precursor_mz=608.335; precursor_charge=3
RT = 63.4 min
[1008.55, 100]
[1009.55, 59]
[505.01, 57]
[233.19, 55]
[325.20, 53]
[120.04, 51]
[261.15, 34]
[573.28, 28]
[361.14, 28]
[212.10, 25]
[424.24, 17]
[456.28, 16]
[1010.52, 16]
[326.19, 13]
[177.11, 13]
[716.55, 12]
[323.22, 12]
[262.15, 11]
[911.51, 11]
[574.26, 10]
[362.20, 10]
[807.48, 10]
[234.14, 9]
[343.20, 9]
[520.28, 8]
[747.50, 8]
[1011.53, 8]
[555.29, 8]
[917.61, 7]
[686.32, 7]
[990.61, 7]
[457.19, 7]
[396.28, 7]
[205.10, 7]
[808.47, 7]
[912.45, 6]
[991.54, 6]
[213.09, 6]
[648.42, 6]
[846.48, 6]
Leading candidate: LFMPNLVPPKIPDGER 99%
PTMs: none; Bond coverage: 7 of 15; From protein: Troponin T, cardiac muscle (Tnnt2, P50752); Species: Mus musculus
Labelled peaks: 120.04 -> Imm-F; 233.19 -> a2; 261.15 -> b2; 343.20 -> y3-H2O; 361.14 -> y3; 362.20 -> y3+i; 456.28 -> y8^2; 505.01 -> y9^2; 555.29 -> y5-H2O; 573.28 -> y5; 574.26 -> y5+i; 686.32 -> y6; 716.55 -> y13^2; 846.48 -> y15-H2O^2; 911.51 -> y8; 990.61 -> y9-H2O; 1008.55 -> y9

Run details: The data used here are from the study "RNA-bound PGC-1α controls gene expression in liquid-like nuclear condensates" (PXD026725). Taxonomy: Mus musculus. The peptides result from digestion with trypsin. Fragment tolerance: 0.5 m/z.